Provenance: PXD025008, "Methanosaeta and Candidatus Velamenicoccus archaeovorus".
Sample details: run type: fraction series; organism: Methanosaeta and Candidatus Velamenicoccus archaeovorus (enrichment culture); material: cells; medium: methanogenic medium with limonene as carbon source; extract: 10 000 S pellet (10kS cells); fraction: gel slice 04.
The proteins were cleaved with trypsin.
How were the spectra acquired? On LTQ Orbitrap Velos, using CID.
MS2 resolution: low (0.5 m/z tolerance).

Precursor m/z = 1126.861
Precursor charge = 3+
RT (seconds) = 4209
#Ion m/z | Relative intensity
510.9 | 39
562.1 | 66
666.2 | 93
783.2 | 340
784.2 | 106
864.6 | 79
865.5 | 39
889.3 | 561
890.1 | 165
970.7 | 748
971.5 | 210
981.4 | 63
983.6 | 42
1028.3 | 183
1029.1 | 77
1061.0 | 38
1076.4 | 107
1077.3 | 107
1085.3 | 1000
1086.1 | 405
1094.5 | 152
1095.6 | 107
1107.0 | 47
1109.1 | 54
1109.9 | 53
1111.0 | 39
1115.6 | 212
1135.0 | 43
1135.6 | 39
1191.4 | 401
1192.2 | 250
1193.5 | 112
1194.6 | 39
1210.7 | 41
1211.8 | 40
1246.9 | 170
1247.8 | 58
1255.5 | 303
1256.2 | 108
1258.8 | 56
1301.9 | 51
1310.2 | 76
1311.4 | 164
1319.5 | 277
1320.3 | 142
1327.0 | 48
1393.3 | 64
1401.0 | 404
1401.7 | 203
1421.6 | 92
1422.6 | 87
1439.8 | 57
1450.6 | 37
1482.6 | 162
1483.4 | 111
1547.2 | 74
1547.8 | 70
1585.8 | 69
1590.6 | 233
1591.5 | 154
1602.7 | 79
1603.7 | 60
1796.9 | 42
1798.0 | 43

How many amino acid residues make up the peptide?
28 residues.

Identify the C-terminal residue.
Arginine, symbol R.

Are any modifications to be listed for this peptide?
No reportable modification.

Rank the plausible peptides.
QASEYYQQLVNDYPDSFYFRPAYSSLAR
Probability correct: 99%
Also possible: n/a

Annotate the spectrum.
1085.3 y18++ | 970.7 y16++ | 889.3 y15++ | 1401.0 y23++ | 1191.4 y20++ | 783.2 y13++ | 1255.5 y21++ | 1319.5 y22++ | 1590.6 y26++ | 1028.3 y17++ | 1482.6 y24++ | 1094.5 b9-NH3 | 1193.5 b10-NH3 | 1076.4 y18-H2O++ or y18-NH3++ | 1095.6 b9-NH3 iso1 | 666.2 y11++ | 1421.6 b12-H2O | 864.6 y8 | 1310.2 y22-H2O++ | 1547.8 y13-NH3 | 1585.8 b13-NH3 | 562.1 b5-NH3 | 981.4 b8-NH3 | 1439.8 b12 | 1798.0 b15-H2O iso1 | 1796.9 b15-H2O | 1210.7 b10 | 1194.6 b10-NH3 iso1 | 865.5 y8 iso1 | 510.9 y9++

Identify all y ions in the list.
y8, y9, y11, y13, y15, y16, y17, y18, y20, y21, y22, y23, y24 and y26.

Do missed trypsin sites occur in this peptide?
None present.

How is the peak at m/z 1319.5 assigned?
m/z 1319.5 represents y22++, namely the last 22 residues (QQLVNDYPDSFYFRPAYSSLAR), charge 2+.

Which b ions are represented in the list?
b10 and b12.